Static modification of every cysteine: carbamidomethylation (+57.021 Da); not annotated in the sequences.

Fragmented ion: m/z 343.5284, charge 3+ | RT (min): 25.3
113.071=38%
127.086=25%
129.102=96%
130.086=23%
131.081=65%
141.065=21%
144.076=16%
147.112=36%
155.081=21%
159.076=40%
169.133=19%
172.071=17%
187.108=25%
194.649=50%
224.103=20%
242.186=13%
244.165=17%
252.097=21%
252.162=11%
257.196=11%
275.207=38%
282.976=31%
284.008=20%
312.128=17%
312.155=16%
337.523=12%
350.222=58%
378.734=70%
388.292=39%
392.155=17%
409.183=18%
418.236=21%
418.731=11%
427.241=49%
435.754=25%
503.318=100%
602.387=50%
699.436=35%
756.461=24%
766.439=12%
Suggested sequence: GTNGPVDLKK
Confidence: 99%
Theoretical neutral mass: 1027.5662 Da
Precursor mass error: -2.8 ppm
Bond coverage: 8 of 9
Fragment annotation:
mz,ion
503.318,y4
129.102,y1-18
378.734,y7^2
131.081,a2
350.222,y6^2
602.387,y5
194.649,y3^2
427.241,y8-17^2
159.076,b2
388.292,y3
275.207,y2
147.112,y1
699.436,y6
127.086,internal-GP-28
435.754,y8^2
756.461,y7
130.086,y1-17
155.081,internal-GP
141.065,b2-18
409.183,b5-18
172.071,internal-NG
312.128,b4-18
144.076,internal-NG-28
312.155,internal-PVD
242.186,internal-LK
337.523,parent-18^3
257.196,y2-18
252.162,y4^2

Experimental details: Derived from Homo sapiens. These are HCD spectra.